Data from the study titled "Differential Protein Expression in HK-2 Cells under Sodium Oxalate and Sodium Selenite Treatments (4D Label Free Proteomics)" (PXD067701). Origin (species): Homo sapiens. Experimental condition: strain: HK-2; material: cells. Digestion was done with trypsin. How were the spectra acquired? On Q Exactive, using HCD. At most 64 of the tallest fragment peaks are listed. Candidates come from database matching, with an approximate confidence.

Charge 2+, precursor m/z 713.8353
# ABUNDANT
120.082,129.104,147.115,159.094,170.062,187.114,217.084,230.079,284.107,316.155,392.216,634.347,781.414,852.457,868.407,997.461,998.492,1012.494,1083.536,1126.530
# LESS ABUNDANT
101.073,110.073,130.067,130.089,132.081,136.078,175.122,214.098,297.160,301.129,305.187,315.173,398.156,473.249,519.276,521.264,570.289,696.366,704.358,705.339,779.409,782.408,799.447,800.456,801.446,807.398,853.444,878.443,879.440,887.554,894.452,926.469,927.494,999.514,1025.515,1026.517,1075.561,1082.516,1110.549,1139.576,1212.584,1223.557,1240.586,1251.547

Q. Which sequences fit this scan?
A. WNNC(cam)AFLESSAK, firm

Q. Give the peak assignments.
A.
ion	m/z
imm(F)	120.082
y1-H2O	129.104
y1-NH3	130.089
y1	147.115
imm(W)	159.094
b2-NH3	284.107
b2	301.129
y3	305.187
y4	392.216
b3-NH3	398.156
y5	521.264
y6	634.347
y7	781.414
y8	852.457
y9	1012.494
y10	1126.530
y11-NH3	1223.557
y11	1240.586

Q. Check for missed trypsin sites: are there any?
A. Zero.

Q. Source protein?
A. Ras-related protein Rap-1b (RAP1B, P61224), residues 138 to 149; it is shared, with other genes numbering 1.

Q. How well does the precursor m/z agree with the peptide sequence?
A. From the calculated m/z, 713.8246, an error of +15.0 ppm follows.